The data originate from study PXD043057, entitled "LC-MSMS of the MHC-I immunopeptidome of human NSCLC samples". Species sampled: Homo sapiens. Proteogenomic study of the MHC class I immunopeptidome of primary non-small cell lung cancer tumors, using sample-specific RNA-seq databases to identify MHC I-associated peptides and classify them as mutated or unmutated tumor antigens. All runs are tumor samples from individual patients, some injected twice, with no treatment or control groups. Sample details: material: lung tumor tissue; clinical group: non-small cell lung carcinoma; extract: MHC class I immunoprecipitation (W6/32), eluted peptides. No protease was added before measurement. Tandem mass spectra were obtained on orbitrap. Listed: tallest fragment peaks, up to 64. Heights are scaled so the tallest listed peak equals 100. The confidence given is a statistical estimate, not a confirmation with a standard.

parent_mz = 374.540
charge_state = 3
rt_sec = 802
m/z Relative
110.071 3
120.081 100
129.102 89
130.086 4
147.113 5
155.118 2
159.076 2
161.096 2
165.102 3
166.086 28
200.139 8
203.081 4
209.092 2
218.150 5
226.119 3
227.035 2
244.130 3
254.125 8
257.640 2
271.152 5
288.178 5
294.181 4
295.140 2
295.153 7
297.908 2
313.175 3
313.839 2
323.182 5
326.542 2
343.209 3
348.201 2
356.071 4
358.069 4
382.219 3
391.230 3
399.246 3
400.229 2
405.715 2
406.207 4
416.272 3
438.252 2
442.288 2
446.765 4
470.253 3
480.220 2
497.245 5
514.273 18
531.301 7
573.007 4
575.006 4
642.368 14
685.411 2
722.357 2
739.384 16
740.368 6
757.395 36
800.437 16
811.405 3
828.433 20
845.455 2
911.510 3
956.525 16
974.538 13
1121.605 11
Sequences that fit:
- NRKDKDAKF (very high, 99%)
Modified residues: none | Formula: C48H80N16O15 | Matched intensity: 61% | Bond coverage: 7 of 8 | Protein: Small ribosomal subunit protein uS15 (RPS13, P62277) | Residues: 105-113 | Observed mass: 1120.598 Da | Residues the ladder does not order: N1-R2
What each peak is: y1 (166.086), y2 (294.181), b2 (271.152), b3 (399.246), b4 (514.273), b4++ (257.640), b5 (642.368), b6 (757.395), b7 (828.433), b8 (956.525), b2-NH3 (254.125), b3-NH3 (382.219), b4-NH3 (497.245), b5-NH3++ (313.175), b6-H2O (739.384), b6-NH3 (740.368), b7-NH3 (811.405), b7-H2O++ (405.715), b7-NH3++ (406.207), b8-NH3++ (470.253), a7 (800.437), parent (1121.605), internal AK (200.139), internal KD (244.130), internal RKD (400.229), F immonium (120.081)